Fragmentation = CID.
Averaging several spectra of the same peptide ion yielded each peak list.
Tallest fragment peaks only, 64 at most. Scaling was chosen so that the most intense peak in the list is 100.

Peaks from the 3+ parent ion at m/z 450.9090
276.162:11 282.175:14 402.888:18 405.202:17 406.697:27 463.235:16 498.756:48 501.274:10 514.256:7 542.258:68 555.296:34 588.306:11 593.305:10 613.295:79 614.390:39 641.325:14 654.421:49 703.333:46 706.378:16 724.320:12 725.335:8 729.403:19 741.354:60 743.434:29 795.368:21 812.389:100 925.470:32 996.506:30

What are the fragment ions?
276.162 -> y2+ | 282.175 -> internal-PLA | 402.888 -> y11+++ | 405.202 -> y3+ | 406.697 -> y7++ | 463.235 -> y8++ | 498.756 -> y9++ | 542.258 -> y4+ | 555.296 -> y10++ | 613.295 -> y5+ | 724.320 -> y6-NH3+ | 725.335 -> y6-NH3+ 13C | 741.354 -> y6+ | 795.368 -> y7-NH3+ | 812.389 -> y7+ | 925.470 -> y8+ | 996.506 -> y9+

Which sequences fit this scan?
GSPLALAQAHETR (confident)